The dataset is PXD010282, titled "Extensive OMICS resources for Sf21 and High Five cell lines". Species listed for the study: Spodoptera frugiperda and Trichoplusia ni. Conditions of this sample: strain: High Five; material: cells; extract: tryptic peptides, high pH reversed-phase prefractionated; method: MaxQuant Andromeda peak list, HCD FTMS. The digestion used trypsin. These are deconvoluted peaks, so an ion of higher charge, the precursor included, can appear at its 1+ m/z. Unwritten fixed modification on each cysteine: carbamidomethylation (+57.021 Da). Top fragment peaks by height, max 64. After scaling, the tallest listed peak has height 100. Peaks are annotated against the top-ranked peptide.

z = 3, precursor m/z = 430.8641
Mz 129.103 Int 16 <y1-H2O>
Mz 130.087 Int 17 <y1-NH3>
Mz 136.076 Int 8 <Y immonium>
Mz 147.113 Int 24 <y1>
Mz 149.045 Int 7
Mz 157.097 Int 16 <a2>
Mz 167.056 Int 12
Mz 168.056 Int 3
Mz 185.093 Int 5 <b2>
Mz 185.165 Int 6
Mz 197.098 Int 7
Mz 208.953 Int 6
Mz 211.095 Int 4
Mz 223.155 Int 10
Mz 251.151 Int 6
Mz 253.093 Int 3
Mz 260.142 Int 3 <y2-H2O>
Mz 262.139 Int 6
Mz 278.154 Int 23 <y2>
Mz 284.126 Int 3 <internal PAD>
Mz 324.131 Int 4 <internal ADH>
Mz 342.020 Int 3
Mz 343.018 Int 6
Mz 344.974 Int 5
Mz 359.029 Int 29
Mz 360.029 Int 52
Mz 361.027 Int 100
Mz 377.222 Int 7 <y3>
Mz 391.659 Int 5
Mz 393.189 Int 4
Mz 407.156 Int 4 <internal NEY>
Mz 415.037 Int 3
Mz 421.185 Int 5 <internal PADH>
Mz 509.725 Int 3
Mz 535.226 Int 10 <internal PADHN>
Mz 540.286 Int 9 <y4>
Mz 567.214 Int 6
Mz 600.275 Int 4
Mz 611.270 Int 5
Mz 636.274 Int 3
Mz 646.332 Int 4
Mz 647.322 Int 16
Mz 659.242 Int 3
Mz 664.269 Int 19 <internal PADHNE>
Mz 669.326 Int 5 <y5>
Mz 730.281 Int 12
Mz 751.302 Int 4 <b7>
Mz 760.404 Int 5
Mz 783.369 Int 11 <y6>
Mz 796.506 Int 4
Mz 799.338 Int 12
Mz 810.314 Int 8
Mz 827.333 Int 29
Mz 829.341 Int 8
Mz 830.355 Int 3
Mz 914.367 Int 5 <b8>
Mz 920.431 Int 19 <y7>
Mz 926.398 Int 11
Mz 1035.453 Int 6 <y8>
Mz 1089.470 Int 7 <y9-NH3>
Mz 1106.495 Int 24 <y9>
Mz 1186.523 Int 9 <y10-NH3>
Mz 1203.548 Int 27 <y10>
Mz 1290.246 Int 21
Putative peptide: SPADHNEYVMK - 0.99
Mods: none
Elemental formula: C55H83N15O19S
Theoretical neutral mass: 1289.5710 Da
Backbone bonds with an ion: 10 of 10
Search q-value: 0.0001
From protein: Exportin-2 (LOC113494292, A0A7E5VJ98)
Protein positions: 561-571
Observed mass: 1289.570 Da
Residues the ladder does not order: none